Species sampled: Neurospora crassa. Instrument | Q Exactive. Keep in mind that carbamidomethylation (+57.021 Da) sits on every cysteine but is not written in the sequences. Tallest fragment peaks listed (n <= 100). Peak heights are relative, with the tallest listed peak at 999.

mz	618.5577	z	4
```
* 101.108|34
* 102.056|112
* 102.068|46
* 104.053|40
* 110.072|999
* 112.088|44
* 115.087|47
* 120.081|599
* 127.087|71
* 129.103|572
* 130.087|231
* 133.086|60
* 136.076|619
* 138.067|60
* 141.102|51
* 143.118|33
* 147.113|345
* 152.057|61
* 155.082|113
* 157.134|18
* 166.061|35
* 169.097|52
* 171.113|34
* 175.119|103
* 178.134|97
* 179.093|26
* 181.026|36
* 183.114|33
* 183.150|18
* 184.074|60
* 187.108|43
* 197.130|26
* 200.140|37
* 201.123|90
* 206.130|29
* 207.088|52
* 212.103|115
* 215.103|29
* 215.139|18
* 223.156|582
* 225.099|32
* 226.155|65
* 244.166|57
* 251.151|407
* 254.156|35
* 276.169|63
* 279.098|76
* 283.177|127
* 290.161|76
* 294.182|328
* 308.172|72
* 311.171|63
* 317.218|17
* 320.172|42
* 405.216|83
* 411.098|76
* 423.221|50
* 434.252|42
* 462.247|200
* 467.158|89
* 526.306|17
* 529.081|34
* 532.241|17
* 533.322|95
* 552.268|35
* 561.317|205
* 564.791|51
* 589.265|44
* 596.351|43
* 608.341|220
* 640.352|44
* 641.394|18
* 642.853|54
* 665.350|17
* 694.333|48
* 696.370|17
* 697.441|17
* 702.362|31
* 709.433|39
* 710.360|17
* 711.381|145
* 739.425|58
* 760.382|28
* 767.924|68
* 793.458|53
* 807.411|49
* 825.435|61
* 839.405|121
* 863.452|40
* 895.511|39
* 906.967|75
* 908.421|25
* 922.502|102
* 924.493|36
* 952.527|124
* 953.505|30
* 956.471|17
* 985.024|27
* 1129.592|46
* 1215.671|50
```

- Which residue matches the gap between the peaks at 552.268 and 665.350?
  Gap 113.082: leucine or isoleucine (L/I), residue mass 113.084.

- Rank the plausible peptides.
  HIGPGVYDIHS(+79.97)PRVPTLEEFK (near certain)

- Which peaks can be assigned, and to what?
  101.108 is imm. K, 102.056 is imm. E, 110.072 is imm. H, 112.088 is imm. R-NH3, 120.081 is imm. F, 127.087 is internal-GP-CO, 129.103 is y1-H2O, 130.087 is y1-NH3, 136.076 is imm. Y, 143.118 is internal-IG-CO, 147.113 is y1, 155.082 is internal-GP, 171.113 is internal-IG, 197.130 is internal-VP, 212.103 is internal-GPG, 215.139 is internal-TL, 223.156 is a2, 251.151 is b2, 276.169 is y2-H2O, 279.098 is internal-YD, 290.161 is b3-H2O, 294.182 is y2, 308.172 is b3, 311.171 is internal-GPGV, 405.216 is y3-H2O, 423.221 is y3, 434.252 is a5, 462.247 is b5, 532.241 is internal-PGVYD, 533.322 is a6, 552.268 is y4, 561.317 is b6, 608.341 is y10^2+, 642.853 is y11-H3PO4^2+, 665.350 is y5, 711.381 is y12-H3PO4^2+, 767.924 is y13-H3PO4^2+, 825.435 is y14-H3PO4^2+, 839.405 is b8, 863.452 is y7, 906.967 is y15-H3PO4^2+, 1215.671 is y10

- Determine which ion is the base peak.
  m/z 110.072 is identified as imm. H, representing the immonium ion of histidine.

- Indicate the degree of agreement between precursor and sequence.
  The m/z calculates to 618.5584, so the error is -1.2 ppm.